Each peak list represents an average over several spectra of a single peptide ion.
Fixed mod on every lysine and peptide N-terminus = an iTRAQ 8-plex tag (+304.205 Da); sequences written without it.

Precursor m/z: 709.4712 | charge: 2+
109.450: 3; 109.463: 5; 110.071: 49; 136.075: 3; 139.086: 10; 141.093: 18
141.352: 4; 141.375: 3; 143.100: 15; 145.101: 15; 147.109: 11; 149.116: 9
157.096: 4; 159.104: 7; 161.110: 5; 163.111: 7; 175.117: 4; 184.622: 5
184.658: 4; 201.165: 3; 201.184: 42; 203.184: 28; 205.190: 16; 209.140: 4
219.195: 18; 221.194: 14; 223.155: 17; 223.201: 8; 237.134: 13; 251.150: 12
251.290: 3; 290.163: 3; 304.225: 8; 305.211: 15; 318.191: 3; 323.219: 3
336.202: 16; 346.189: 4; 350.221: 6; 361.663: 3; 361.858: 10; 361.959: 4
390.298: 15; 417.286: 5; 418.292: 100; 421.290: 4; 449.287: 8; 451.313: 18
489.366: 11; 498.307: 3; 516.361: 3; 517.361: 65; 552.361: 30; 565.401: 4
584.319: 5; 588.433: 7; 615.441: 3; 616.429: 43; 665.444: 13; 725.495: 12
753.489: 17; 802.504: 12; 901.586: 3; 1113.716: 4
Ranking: {"LVVHITK": "99%"}
Modified residues: only the fixed ones; Share of listed intensity explained: 59%; Bonds covered: 6 of 6; Stretches of unproven order: none
Fragment matches: 110.071 (Imm-H); 209.140 (int(VH-CO)); 223.155 (int(HI-CO)); 237.134 (int(VH)); 251.150 (int(HI)); 305.211 (cleaved tag); 336.202 (int(VVH)); 350.221 (int(VHI)); 390.298 (a1+); 418.292 (b1+); 449.287 (int(VVHI)); 451.313 (y1+); 489.366 (a2+); 517.361 (b2+); 552.361 (y2+); 588.433 (a3+); 616.429 (b3+); 665.444 (y3+); 725.495 (a4+); 753.489 (b4+); 802.504 (y4+)

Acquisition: Biological source: Arabidopsis thaliana. The fragmentation method was HCD.